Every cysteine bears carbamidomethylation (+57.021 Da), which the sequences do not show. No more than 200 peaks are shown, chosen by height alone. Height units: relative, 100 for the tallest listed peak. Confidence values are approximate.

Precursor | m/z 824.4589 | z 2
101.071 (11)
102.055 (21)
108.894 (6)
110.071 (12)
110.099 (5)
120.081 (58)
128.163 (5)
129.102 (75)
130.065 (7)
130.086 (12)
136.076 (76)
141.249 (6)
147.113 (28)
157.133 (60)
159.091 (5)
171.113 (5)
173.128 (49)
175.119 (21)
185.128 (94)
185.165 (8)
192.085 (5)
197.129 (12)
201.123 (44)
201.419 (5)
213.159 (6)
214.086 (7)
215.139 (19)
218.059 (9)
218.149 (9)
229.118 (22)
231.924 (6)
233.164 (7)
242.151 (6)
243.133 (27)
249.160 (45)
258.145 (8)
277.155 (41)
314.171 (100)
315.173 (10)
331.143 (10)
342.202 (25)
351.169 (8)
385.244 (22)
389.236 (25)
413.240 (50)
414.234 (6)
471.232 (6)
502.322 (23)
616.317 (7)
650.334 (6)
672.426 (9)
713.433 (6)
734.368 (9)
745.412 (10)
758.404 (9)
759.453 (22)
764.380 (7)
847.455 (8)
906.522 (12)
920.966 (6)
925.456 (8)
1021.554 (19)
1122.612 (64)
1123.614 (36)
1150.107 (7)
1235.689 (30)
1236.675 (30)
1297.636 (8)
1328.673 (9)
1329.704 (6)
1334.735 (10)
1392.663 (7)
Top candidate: ALEVITDFSGIILEK
Posterior probability: 99%
Other candidates: none
Molecular formula: C76H126N16O24 | Mass error: -6.0 ppm | Share of listed intensity explained: 65% | Bonds covered: 11 of 14 | Protein match: General transcription factor IIIC, polypeptide 3 (Gtf3c3, Q3TMP1) | Location: 341-355 | Protein's organism: Mus musculus
Peak labels: 102.055 imm(E) | 120.081 imm(F) | 129.102 y1-H2O | 130.086 y1-NH3 | 147.113 y1 | 157.133 a2 | 171.113 int GI | 185.128 b2 | 185.165 int VI-CO | 197.129 int IT-H2O | 201.123 int EV-CO | 213.159 int VI | 215.139 int IT | 229.118 int EV | 243.133 int LE | 258.145 y2-H2O | 314.171 b3 | 315.173 b3 isotope | 342.202 int LEV | 385.244 a4 | 389.236 y3 | 413.240 b4 | 502.322 y4 | 672.426 y6 | 759.453 y7 | 906.522 y8 | 1021.554 y9 | 1122.612 y10 | 1123.614 y10 isotope | 1235.689 y11 | 1334.735 y12

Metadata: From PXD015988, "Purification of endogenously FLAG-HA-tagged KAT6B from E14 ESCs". The origin of the sample is Mus musculus. Endogenous KAT6B was tagged at its N-terminus with FLAG-HA by CRISPR editing in mouse E14 embryonic stem cells, and KAT6B with its associated proteins was purified from nuclear extract by anti-FLAG affinity purification to identify interaction partners. Three replicate purifications were analysed. Conditions of this sample: strain: E14 embryonic stem cells; material: nuclear extract; genotype: endogenous N-terminal FLAG-HA-tagged Kat6b; treatment: FLAG affinity purification, bait KAT6B; extract: anti-FLAG pull-down eluate, in-gel trypsin digest. The proteins underwent trypsin digestion. Spectra were acquired by HCD fragmentation; the instrument was Orbitrap Fusion Lumos.